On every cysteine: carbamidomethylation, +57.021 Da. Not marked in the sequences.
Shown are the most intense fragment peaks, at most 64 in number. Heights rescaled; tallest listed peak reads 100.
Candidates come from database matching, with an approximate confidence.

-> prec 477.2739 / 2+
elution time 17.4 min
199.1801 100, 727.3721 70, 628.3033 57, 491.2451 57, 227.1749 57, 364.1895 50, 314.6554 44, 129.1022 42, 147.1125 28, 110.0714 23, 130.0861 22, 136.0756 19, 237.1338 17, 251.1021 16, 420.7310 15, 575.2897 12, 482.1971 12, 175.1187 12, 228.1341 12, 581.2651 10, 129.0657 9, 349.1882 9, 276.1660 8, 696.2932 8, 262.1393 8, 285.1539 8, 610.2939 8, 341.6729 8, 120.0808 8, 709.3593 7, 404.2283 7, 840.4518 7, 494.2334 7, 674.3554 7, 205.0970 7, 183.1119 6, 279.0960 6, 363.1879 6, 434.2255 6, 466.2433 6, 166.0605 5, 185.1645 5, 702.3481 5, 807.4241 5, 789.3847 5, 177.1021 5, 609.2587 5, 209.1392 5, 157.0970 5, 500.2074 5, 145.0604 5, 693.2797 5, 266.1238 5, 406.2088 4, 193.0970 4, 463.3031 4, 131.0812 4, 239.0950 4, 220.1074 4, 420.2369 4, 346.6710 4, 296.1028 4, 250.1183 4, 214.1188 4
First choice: LIVHGATDK
Est. probability: 0.99
Alternative assignments: nothing close
Theoretical neutral mass: 952.5342 Da
Matched intensity: 70%
Backbone bonds with an ion: 8 of 8
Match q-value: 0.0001
Stretches of unproven order: none
Peak labels:
110.07 → H immonium
129.07 → internal GA
129.10 → y(1)-H2O
130.09 → y(1)-NH3
147.11 → y(1)
199.18 → a(2)
209.14 → internal VH-CO
227.17 → b(2)
237.13 → internal VH
262.14 → y(2)
266.12 → internal HGA
314.66 → y(6)++
363.19 → y(3)
364.19 → y(7)++
420.73 → y(8)++
434.23 → y(4)
463.30 → b(4)
491.25 → y(5)
610.29 → y(6)-H2O
628.30 → y(6)
709.36 → y(7)-H2O
727.37 → y(7)
840.45 → y(8)

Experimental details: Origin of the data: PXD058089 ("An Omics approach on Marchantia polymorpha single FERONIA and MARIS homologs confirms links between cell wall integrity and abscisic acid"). Origin (species): Marchantia polymorpha. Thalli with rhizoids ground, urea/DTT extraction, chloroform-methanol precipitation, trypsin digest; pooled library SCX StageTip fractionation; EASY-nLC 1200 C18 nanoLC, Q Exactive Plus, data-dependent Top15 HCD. Sample details: run type: fraction series; material: thallus with rhizoids; pooled conditions: Tak-1, Tak-2, Mpfer-1, Mpmri-1; extract: strong cation exchange fractionation; fraction: SCX fraction 7. Digestion enzyme: trypsin. Instrument: Q Exactive Plus (fragmentation by HCD).